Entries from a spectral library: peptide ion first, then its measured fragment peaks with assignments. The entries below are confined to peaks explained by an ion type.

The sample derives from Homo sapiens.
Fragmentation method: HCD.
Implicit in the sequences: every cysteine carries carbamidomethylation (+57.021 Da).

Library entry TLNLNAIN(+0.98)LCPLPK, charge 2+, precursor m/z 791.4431
129.103, Intensität 14 y1-H2O; 130.087, Intensität 7 y1-NH3; 147.114, Intensität 10 y1; 183.150, Intensität 6 internal PL-CO; 187.145, Intensität 100 a2; 200.141, Intensität 37 internal LN-CO; 211.145, Intensität 7 internal PL; 215.141, Intensität 50 b2; 226.156, Intensität 15 y2-H2O; 228.136, Intensität 36 internal LN
244.167, Intensität 79 y2; 299.173, Intensität 13 internal LNA; 311.174, Intensität 10 b3-H2O; 329.184, Intensität 61 b3; 342.180, Intensität 11 internal NLN; 413.217, Intensität 11 y7-NH3 2+; 414.272, Intensität 6 a4; 442.268, Intensität 13 b4; 454.306, Intensität 45 y4; 539.287, Intensität 13 b5-NH3
610.326, Intensität 16 b6-NH3; 627.351, Intensität 11 b6; 825.419, Intensität 6 y7-NH3; 842.450, Intensität 51 y7; 955.535, Intensität 44 y8; 1026.571, Intensität 36 y9; 1140.614, Intensität 43 y10; 1253.704, Intensität 12 y11
Match confidence: 0.99